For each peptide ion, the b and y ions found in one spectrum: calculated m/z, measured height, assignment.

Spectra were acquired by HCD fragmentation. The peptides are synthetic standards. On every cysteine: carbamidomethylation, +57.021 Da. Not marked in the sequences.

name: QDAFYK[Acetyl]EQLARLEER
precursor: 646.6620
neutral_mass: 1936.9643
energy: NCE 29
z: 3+
msms:
  - [175.119, 4, "y1"]
  - [244.093, 7, "b2"]
  - [304.162, 9, "y2"]
  - [315.130, 7, "b3"]
  - [351.698, 1, "y5 2+"]
  - [387.217, 2, "y6 2+"]
  - [443.759, 4, "y7 2+"]
  - [462.198, 1, "b4"]
  - [507.788, 10, "y8 2+"]
  - [546.288, 1, "y4"]
  - [572.309, 31, "y9 2+"]
  - [657.362, 62, "y10 2+"]
  - [738.894, 100, "y11 2+"]
  - [812.428, 41, "y12 2+"]
  - [847.947, 46, "y13 2+"]
  - [905.460, 19, "y14 2+"]

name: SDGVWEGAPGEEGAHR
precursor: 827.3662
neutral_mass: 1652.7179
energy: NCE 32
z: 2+
msms:
  - [175.119, 12, "y1"]
  - [203.066, 7, "b2"]
  - [260.088, 30, "b3"]
  - [312.178, 4, "y2"]
  - [359.156, 15, "b4"]
  - [426.702, 9, "y8 2+"]
  - [440.236, 12, "y4"]
  - [545.235, 7, "b5"]
  - [569.279, 9, "y5"]
  - [648.292, 3, "y12 2+"]
  - [755.343, 5, "y7"]
  - [852.396, 100, "y8"]
  - [923.433, 13, "y9"]
  - [980.454, 67, "y10"]
  - [1109.497, 36, "y11"]
  - [1295.576, 29, "y12"]

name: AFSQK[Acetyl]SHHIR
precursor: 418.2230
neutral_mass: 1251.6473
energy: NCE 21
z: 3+
msms:
  - [175.119, 1, "y1"]
  - [219.113, 11, "b2"]
  - [325.180, 1, "y5 2+"]
  - [410.233, 7, "y6 2+"]
  - [425.262, 1, "y3"]
  - [474.262, 8, "y7 2+"]
  - [517.778, 100, "y8 2+"]
  - [562.321, 3, "y4"]
  - [591.312, 13, "y9 2+"]
  - [649.353, 1, "y5"]
  - [819.458, 1, "y6"]

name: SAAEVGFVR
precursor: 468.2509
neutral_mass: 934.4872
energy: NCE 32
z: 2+
msms:
  - [159.076, 77, "b2"]
  - [175.119, 17, "y1"]
  - [230.114, 31, "b3"]
  - [274.187, 7, "y2"]
  - [289.176, 2, "y5 2+"]
  - [359.156, 16, "b4"]
  - [421.256, 9, "y3"]
  - [458.225, 1, "b5"]
  - [478.277, 100, "y4"]
  - [577.346, 97, "y5"]
  - [706.388, 51, "y6"]
  - [777.425, 75, "y7"]
  - [848.462, 3, "y8"]

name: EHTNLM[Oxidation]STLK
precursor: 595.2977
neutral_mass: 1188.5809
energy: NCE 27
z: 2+
msms:
  - [147.113, 8, "y1"]
  - [260.197, 1, "y2"]
  - [267.109, 15, "b2"]
  - [368.156, 2, "b3"]
  - [448.277, 3, "y4"]
  - [482.199, 2, "b4"]
  - [530.776, 7, "y9 2+"]
  - [595.312, 100, "y5"]
  - [708.396, 2, "y6"]
  - [742.319, 1, "b6"]
  - [822.439, 6, "y7"]
  - [923.487, 20, "y8"]
  - [930.399, 3, "b8"]
  - [1043.483, 2, "b9"]

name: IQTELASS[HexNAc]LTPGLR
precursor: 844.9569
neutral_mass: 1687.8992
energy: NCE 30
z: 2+
msms:
  - [175.119, 9, "y1"]
  - [242.150, 86, "b2"]
  - [288.203, 1, "y2"]
  - [343.198, 22, "b3"]
  - [345.224, 5, "y3"]
  - [442.277, 100, "y4"]
  - [472.240, 29, "b4"]
  - [543.325, 40, "y5"]
  - [585.324, 10, "b5"]
  - [656.409, 26, "y6"]
  - [946.520, 9, "y7"]
  - [1033.552, 26, "y8"]
  - [1104.589, 28, "y9"]
  - [1217.674, 15, "y10"]
  - [1346.716, 8, "y11"]
  - [1447.764, 33, "y12"]